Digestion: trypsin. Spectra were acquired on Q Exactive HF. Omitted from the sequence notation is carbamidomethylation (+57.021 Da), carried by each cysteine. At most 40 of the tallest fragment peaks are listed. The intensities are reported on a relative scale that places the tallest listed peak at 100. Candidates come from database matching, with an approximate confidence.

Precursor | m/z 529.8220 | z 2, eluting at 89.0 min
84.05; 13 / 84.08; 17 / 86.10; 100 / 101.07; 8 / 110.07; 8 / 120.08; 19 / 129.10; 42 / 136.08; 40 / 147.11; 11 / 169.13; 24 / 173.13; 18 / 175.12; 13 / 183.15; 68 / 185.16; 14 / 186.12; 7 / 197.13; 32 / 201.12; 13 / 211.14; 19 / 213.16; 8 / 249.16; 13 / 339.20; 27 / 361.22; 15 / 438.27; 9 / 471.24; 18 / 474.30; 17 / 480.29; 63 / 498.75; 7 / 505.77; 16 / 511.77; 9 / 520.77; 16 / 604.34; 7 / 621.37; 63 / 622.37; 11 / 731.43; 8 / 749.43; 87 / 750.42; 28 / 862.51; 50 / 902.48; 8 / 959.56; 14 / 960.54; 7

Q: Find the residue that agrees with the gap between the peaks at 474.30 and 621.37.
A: Taking the difference yields 147.07, in agreement with phenylalanine (F), residue mass 147.07.

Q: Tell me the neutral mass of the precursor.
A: The neutral mass is 1057.629 Da, from (m/z − 1.00728) × 2.

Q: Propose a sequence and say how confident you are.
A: VPIQFIVSR
Match probability: 0.99

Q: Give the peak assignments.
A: [(84.05, "Imm-Q-NH3"), (86.10, "Imm-L/I"), (101.07, "Imm-Q"), (120.08, "Imm-F"), (169.13, "a2"), (175.12, "y1"), (183.15, "int PI-CO"), (185.16, "int IV-CO"), (197.13, "b2"), (211.14, "int PI"), (213.16, "int IV"), (339.20, "int PIQ"), (361.22, "y3"), (438.27, "b4"), (474.30, "y4"), (480.29, "y8^2"), (604.34, "y5-NH3"), (621.37, "y5"), (731.43, "y6-H2O"), (749.43, "y6"), (862.51, "y7"), (959.56, "y8")]

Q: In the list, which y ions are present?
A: y1, y3, y4, y5, y6, y7 and y8.